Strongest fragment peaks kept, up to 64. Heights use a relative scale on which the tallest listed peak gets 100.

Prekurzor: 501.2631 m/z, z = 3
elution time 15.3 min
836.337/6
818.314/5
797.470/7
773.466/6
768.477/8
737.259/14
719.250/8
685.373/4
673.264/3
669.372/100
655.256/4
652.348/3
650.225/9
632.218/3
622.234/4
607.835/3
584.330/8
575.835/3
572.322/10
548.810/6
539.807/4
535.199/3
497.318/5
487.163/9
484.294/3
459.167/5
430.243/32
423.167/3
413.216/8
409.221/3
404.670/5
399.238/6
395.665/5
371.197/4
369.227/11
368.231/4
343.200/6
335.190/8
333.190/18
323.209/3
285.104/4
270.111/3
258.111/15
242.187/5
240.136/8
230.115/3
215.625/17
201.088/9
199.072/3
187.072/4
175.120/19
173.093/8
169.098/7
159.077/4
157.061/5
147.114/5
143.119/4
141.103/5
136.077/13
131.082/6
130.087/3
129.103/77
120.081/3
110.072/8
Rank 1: ASEAEM(+15.99)VSAIKPPR
Confidence in the match: 90%
Modifications: oxidation on M6 | Backbone bonds with an ion: 7 of 13 | Source protein: B-cell lymphoma 6 protein (BCL6, P41182) | Location: 127-140 | Taxon: Homo sapiens | Measured neutral mass: 1500.767 Da
Ions assigned:
m/z 131.082: a2
m/z 159.077: b2
m/z 175.120: y1
m/z 270.111: b3-H2O
m/z 369.227: y3
m/z 497.318: y4
m/z 572.322: y10++
m/z 575.835: y11-CH4SO++
m/z 607.835: y11++
m/z 768.477: y7

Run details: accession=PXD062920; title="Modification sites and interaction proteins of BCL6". Sample organism: Homo sapiens. The study maps post-translational modification sites of the transcriptional repressor BCL6 and identifies its interacting proteins. BCL6 immunocomplexes were separated by gel, and the BCL6 band was excised and analysed by mass spectrometry. Sample details: material: BCL6 immunocomplex gel band; extract: BCL6 immunoprecipitation, in-gel trypsin digest; treatment: bait: BCL6. Peptides were produced with trypsin as the protease. Precursors were fragmented using HCD; instrument: Orbitrap Fusion Lumos.